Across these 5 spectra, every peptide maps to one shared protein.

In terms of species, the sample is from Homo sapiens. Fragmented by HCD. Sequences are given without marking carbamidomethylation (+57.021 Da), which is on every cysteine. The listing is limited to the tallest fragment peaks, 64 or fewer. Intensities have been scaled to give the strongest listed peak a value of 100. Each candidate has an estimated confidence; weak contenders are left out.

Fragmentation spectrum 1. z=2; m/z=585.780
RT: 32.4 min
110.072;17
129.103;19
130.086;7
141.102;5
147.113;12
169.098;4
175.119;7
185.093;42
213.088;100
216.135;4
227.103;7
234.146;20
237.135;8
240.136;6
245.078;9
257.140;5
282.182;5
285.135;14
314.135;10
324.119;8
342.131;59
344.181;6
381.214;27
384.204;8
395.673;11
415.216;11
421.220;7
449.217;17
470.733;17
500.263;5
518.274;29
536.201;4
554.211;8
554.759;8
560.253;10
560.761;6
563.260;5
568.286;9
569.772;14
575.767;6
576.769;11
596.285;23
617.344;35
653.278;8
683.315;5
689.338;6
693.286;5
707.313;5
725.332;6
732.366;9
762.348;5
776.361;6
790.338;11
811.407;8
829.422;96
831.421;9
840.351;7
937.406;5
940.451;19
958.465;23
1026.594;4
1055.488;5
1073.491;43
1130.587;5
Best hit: PDEPDVHFSK [0.99]
Peak labels:
mz,ion
213.088,b2+
829.422,y7+
342.131,b3+
1073.491,y9+
185.093,a2+
617.344,y5+
518.274,y4+
381.214,y3+
596.285,int(PDVHF)
958.465,y8+
234.146,y2+
129.103,y1-H2O+
940.451,y8-H2O+
470.733,y8-H2O++
110.072,immonium H
449.217,int(PDVH)
285.135,int(HF)
147.113,y1+
395.673,b7++
415.216,y7++
576.769,prec-H2O++
790.338,b7+
314.135,a3+
732.366,y6+
245.078,int(DE)
811.407,y7-H2O+
237.135,int(VH)
384.204,int(VHF)
653.278,b6+
324.119,b3-H2O+
554.211,b5+
227.103,int(EP)
130.086,y1-NH3+
762.348,a7+
937.406,b8+
257.140,int(HF-CO)
1055.488,y9-H2O+
683.315,int(PDVHFS)
500.263,y4-H2O+
216.135,y2-H2O+
536.201,b5-H2O+

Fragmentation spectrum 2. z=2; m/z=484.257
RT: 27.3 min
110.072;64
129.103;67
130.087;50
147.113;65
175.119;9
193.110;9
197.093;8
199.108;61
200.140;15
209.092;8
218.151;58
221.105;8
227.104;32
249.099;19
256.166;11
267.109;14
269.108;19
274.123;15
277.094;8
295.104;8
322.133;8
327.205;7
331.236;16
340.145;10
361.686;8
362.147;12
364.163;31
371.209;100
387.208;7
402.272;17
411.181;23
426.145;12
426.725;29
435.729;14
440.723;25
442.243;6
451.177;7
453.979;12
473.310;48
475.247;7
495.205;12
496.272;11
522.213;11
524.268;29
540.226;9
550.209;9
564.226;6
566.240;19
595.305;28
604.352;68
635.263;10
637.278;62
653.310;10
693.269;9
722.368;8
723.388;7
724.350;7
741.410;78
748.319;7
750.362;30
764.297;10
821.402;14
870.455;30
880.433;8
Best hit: PEHMAALAK [0.99]
Peak labels:
mz,ion
371.209,y7++
741.410,y7+
604.352,y6+
129.103,y1-H2O+
147.113,y1+
110.072,immonium H
637.278,b6+
199.108,a2+
218.151,y2+
130.087,y1-NH3+
473.310,y5+
227.104,b2+
364.163,b3+
750.362,b7+
870.455,y8+
426.725,y8-H2O++
411.181,int(HMAA)
269.108,int(HM)
249.099,int(EH-H2O)
566.240,b5+
402.272,y4+
331.236,y3+
274.123,int(MAA)
200.140,y2-H2O+
435.729,y8++
821.402,b8+
267.109,int(EH)
495.205,b4+
256.166,int(AAL)
340.145,int(HMA)
209.092,b2-H2O+
722.368,a7+
327.205,int(AALA)
387.208,int(MAAL)
475.247,prec-H2O++

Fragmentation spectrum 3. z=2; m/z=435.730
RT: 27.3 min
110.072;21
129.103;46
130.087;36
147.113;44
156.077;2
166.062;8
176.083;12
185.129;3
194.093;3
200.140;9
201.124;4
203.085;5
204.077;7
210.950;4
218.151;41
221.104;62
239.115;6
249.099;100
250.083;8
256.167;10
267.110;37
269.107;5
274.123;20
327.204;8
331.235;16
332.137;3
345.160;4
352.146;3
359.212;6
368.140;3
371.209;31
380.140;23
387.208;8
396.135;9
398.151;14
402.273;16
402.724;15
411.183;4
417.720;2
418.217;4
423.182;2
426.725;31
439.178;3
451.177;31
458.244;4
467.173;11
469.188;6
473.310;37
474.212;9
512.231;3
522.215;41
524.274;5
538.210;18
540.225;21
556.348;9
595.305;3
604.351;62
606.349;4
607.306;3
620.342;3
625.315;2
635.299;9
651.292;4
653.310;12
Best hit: EHMAALAK [0.99]
Peak labels:
mz,ion
249.099,b2-H2O+
604.351,y6+
129.103,y1-H2O+
147.113,y1+
218.151,y2+
522.215,b5-H2O+
473.310,y5+
267.110,b2+
130.087,y1-NH3+
451.177,b4-H2O+
371.209,y7++
426.725,prec-H2O++
380.140,b3-H2O+
110.072,immonium H
540.225,b5+
274.123,int(MAA)
331.235,y3+
402.273,y4+
398.151,b3+
653.310,b6+
256.167,int(AAL)
635.299,b6-H2O+
200.140,y2-H2O+
327.204,int(AALA)
387.208,int(MAAL)
469.188,b4+
239.115,a2+
203.085,int(MA)
269.107,int(HM)
201.124,y2-NH3+
411.183,int(HMAA)
512.231,a5+
185.129,int(AL)
625.315,a6+

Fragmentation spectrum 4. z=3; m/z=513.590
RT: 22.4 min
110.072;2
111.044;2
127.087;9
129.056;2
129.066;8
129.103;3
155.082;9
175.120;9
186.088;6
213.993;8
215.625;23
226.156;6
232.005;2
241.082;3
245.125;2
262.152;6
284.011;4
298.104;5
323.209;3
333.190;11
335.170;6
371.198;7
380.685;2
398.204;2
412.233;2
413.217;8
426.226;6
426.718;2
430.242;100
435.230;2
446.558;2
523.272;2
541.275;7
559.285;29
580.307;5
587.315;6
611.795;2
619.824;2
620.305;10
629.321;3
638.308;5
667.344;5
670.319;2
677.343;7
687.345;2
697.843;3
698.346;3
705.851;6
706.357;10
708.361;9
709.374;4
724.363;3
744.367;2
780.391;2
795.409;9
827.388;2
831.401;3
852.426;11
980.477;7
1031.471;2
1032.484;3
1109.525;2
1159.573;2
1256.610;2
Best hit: GAGPPKAESGQEPASR [0.90]
Peak labels:
mz,ion
430.242,y4+
559.285,y5+
215.625,y4++
333.190,y3+
852.426,b10+
620.305,y12-NH3++
127.087,int(GP-CO)
155.082,int(GP)
795.409,b9+
175.120,y1+
129.066,b2+
413.217,y4-NH3+
541.275,y5-H2O+
980.477,b11+
677.343,y13++
262.152,y2+
186.088,b3+
226.156,int(PK)
705.851,y14++
335.170,y6-H2O++
1032.484,y10+ 13C
831.401,y8+
323.209,int(PPK)
687.345,y6+
398.204,b9++
744.367,y7+
1031.471,y10+
1109.525,b12+
426.718,b10++
245.125,y2-NH3+
1159.573,y11+
412.233,y4-H2O+
670.319,y6-NH3+

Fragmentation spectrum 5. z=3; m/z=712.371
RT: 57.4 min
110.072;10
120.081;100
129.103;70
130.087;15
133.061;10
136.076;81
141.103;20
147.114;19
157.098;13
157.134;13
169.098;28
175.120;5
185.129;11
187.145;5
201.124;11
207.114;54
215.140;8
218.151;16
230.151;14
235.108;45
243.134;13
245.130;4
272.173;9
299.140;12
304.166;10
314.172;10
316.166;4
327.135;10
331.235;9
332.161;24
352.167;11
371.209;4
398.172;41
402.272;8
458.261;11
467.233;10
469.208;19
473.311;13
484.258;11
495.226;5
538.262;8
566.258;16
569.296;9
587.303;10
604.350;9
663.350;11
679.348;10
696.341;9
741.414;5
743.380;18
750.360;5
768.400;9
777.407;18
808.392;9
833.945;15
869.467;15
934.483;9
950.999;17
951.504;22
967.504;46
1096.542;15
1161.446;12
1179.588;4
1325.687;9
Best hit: AYYAIEVTKEPEHMAALAK [0.99]
Peak labels:
mz,ion
136.076,immonium Y
129.103,y1-H2O+
207.114,a2+
967.504,y9+
235.108,b2+
398.172,b3+
951.504,y17++ 13C
469.208,b4+
147.114,y1+
777.407,y14++
950.999,y17++
218.151,y2+
833.945,y15++
1096.542,y10+
869.467,y16++
130.087,y1-NH3+
230.151,int(TK)
157.134,int(AI-CO)
473.311,y5+
243.134,int(IE)
299.140,int(YY-CO)
201.124,y2-NH3+
458.261,int(EVTK)
484.258,y9++
663.350,y12++
185.129,int(AI)
110.072,immonium H
327.135,int(YY)
314.172,int(AIE)
604.350,y6+
768.400,y14-H2O++
1325.687,y12+
331.235,y3+
402.272,y4+
215.140,int(IE-CO)
741.414,y7+
371.209,y7++

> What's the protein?
C-Jun-amino-terminal kinase-interacting protein 1 (MAPK8IP1, Q9UQF2).

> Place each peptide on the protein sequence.
GAGPPKAESGQEPASR (123-138), PDEPDVHFSK (449-458), AYYAIEVTKEPEHMAALAK (541-559), PEHMAALAK (551-559), EHMAALAK (552-559).

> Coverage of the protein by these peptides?
Of the 711 residues in the protein, the peptides cover 45, or 6%.